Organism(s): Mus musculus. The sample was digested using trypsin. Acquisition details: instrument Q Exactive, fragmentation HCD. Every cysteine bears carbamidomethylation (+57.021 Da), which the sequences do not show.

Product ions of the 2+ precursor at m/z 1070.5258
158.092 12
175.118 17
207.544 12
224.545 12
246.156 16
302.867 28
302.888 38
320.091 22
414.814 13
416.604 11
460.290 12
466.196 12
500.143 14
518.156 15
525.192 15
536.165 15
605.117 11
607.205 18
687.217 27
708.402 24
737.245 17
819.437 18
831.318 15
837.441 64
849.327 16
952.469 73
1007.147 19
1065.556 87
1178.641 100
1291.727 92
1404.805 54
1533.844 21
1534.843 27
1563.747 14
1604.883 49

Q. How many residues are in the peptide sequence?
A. 19 residues long.

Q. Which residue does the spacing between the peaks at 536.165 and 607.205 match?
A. Gap of 71.040 observed, consistent with residue mass 71.037 for alanine (A).

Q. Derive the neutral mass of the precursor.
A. Neutral mass = 2 × (m/z − 1.00728) = 2139.037 Da.

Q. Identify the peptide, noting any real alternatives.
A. GDM(+15.99)SEAELLILDEFTTLAR
Confidence: firm

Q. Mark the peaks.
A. 1178.641: y10 | 1291.727: y11 | 1065.556: y9 | 952.469: y8 | 837.441: y7 | 1404.805: y12 | 1604.883: y14 | 1534.843: y13 isotope | 708.402: y6 | 320.091: b3 | 1533.844: y13 | 819.437: y7-18 | 607.205: b6 | 175.118: y1 | 246.156: y2 | 849.327: b8 | 518.156: b5-18 | 831.318: b8-18 | 536.165: b5 | 158.092: y1-17 | 460.290: y4

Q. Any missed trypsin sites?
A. Count: 0.